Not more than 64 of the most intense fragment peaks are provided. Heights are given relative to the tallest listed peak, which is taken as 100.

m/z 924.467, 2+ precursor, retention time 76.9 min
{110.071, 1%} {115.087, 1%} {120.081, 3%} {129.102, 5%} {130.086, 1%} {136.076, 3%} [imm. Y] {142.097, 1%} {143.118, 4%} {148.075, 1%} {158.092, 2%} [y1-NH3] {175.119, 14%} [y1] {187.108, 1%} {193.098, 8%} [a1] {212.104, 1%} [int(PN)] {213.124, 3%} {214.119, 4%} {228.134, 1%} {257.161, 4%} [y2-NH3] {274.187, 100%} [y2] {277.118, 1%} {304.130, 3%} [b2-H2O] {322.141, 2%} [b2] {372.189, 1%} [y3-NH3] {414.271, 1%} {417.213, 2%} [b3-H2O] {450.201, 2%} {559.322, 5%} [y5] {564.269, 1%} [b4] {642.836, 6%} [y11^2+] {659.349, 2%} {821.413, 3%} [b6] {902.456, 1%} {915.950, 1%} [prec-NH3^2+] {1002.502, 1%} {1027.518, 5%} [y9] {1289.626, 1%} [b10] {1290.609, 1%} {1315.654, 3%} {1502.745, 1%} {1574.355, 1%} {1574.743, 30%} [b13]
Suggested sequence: (+57.02)-YTLETRPNQEGIDVR, 0.40

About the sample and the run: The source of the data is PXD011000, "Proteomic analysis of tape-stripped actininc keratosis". organism=Homo sapiens. Experimental condition: material: skin stratum corneum (tape strip); clinical group: actinic keratosis lesion. The sample was digested using trypsin. Instrument and fragmentation method: Q Exactive, HCD.